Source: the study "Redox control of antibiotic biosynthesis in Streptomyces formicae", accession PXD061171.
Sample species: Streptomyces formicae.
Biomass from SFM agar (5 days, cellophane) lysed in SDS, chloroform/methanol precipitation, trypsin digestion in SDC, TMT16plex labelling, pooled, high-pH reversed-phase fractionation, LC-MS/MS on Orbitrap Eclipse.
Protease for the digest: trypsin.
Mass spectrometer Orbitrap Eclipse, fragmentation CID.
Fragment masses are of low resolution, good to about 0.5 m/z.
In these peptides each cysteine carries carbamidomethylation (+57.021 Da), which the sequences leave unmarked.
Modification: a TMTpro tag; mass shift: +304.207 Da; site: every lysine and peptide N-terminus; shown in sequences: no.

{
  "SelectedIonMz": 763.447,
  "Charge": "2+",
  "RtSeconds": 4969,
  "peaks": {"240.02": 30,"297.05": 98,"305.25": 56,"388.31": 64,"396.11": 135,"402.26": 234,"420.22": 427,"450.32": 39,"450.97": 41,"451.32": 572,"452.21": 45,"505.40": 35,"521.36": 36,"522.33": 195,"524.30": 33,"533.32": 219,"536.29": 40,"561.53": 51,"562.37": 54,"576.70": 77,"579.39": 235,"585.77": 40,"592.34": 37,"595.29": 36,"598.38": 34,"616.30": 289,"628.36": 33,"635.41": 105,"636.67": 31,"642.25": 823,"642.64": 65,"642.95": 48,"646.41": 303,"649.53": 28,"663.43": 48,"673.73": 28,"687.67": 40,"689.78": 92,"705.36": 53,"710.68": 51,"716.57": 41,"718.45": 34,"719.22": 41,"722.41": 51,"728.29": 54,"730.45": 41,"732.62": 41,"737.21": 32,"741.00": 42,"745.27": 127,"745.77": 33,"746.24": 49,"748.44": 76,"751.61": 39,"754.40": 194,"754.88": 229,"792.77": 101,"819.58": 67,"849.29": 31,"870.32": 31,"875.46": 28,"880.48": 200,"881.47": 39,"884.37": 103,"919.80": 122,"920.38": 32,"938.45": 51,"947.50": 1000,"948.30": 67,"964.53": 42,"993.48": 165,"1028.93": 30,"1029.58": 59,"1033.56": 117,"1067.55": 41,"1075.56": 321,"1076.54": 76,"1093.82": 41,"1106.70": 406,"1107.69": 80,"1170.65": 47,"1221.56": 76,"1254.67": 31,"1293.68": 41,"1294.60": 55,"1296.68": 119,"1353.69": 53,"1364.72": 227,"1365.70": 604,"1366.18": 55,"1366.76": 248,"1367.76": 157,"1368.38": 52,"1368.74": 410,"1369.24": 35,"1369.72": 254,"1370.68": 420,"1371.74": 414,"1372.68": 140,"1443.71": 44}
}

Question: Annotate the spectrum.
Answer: 451.32 (y1 +K), 579.39 (y2 +Q), 880.48 (y4 +DW), 993.48 (y5 +L), 1106.70 (y6 +L), 420.22 (b1 +D), 533.32 (b2 +L), 646.41 (b3 +L), 947.50 (b5 +DW), 1075.56 (b6 +Q), 562.37 (y2-NH3), 748.44 (y3-NH3), 628.36 (b3-H2O), 505.40 (a2), 754.40 (parent-H2O++), 452.21 (y1 M+1), 881.47 (y4 M+1), 1076.54 (b6 M+1), 1107.69 (y6 M+1)

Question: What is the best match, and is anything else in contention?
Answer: DLLDWQK
How sure: 99%

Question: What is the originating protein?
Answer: Ferrous iron transport periplasmic protein EfeO, contains peptidase-M75 domain and (Frequently) cupredoxin-like domain (KY5_2273, A0A291Q6D4), residues 253 to 259.

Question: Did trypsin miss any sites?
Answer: No missed sites.